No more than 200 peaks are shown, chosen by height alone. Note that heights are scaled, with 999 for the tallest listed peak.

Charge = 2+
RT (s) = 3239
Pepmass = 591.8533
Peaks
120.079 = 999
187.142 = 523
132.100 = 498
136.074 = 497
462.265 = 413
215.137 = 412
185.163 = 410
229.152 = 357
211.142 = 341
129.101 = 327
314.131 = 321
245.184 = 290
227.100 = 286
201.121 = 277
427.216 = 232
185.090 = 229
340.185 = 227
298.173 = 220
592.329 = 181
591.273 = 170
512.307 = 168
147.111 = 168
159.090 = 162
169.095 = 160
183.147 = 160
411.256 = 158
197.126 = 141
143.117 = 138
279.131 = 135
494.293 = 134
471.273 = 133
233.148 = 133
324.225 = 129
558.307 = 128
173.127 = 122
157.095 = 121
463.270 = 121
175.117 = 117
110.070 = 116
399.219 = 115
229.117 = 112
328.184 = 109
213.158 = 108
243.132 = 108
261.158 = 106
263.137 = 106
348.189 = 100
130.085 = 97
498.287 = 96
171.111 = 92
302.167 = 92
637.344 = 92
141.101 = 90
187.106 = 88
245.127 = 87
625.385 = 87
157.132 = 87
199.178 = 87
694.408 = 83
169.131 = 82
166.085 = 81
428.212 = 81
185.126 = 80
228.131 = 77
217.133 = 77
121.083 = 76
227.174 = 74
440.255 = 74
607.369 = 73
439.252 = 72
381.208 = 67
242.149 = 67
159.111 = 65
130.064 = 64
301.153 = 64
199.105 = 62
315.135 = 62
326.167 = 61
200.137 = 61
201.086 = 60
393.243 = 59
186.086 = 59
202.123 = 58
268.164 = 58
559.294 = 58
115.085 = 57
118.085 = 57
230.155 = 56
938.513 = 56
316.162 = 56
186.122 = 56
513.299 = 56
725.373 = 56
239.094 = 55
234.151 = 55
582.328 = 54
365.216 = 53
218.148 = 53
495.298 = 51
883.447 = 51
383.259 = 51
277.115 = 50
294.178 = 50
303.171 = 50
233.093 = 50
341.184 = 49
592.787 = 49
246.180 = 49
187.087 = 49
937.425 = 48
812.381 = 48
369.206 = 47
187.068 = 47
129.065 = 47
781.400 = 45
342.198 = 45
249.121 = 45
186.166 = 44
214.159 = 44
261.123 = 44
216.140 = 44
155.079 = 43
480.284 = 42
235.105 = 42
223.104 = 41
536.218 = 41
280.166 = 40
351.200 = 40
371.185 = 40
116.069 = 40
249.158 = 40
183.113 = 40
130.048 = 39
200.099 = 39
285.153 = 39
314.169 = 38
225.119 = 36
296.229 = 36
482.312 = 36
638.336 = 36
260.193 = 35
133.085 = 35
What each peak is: y1 at 132.10, y2 at 245.18, y4 at 471.27, y5 at 558.31, b2 at 215.14, b3 at 302.17, b4 at 399.22, b5 at 512.31, b6 at 625.39, b9 at 938.51, y2-H2O at 227.17, b2-H2O at 197.13, b4-H2O at 381.21, b5-H2O at 494.29, b6-H2O at 607.37, b7-H2O at 694.41, a2 at 187.14, internal ISP at 298.17, internal SPE at 314.13, internal PLI at 324.23, internal PEL at 340.19, internal ISPL at 411.26, internal ISPE at 427.22, internal PLISPE at 637.34, b2 M+1 at 216.14, internal SPE M+1 at 315.14, b5-H2O M+1 at 495.30
Assignment: TISPLISPELL (almost certain)
Modifications: none; Elemental formula: C55H95N11O17; Calculated monoisotopic mass: 1181.6907 Da; Error: +1.1 ppm; Backbone bonds with an ion: 8 of 10; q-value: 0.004; Residues the ladder does not order: T1-I2, P8-E9

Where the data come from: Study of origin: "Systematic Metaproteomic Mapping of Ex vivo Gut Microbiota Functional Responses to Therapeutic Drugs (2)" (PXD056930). Experimental condition: organism: human gut metagenome; material: feces (ex vivo cultured gut microbiota). The peptides come from proteins digested with trypsin. Recorded with HCD fragmentation (instrument: Orbitrap Exploris 480).